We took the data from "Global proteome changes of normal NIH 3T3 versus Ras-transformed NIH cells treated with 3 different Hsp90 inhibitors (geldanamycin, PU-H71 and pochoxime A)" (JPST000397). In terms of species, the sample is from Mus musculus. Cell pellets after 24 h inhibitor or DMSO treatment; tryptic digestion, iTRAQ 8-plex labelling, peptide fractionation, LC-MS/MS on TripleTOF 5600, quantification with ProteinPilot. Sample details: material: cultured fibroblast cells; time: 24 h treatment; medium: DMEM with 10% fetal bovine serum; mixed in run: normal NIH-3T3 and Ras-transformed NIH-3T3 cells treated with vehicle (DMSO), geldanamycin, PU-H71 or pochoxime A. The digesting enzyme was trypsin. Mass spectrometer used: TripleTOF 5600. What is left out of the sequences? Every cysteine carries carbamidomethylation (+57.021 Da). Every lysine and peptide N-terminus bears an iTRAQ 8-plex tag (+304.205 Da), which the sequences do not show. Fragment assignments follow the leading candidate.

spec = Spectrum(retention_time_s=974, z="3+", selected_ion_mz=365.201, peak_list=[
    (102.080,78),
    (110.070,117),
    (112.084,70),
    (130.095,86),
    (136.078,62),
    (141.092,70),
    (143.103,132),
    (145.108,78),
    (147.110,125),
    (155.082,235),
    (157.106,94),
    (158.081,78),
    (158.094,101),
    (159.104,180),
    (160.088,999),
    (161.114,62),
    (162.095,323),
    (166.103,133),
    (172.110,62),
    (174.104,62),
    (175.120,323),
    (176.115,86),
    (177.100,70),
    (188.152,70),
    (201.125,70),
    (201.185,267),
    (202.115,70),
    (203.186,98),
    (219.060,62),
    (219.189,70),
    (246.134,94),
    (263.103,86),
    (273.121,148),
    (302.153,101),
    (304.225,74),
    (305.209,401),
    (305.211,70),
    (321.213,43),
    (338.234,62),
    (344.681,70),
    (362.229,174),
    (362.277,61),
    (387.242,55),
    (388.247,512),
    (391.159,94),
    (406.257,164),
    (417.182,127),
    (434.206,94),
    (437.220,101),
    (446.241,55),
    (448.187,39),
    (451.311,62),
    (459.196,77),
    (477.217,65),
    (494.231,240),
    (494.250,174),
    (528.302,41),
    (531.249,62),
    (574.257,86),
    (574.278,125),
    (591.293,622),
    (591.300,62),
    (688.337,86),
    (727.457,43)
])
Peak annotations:
m/z 591.293: y5
m/z 175.120: y1
m/z 494.231: y4
m/z 406.257: b1
m/z 273.121: y2-NH3
m/z 417.182: internal-PGFD
m/z 302.153: internal-PGF
m/z 437.220: y3
m/z 158.094: y1-NH3
m/z 574.257: y5-NH3
m/z 688.337: y6
m/z 344.681: y6(2+)
m/z 477.217: y4-NH3
Putative peptide: TPPGFDR
Match confidence: 99%
Elemental formula: C42[13C]7H76N13[15N]O14
Calculated mass: 1092.5871 Da
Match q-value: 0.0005
From protein: Dolichyl-diphosphooligosaccharide--protein glycosyltransferase subunit STT3B (Stt3b, Q3TDQ1)
Protein's organism: Mus musculus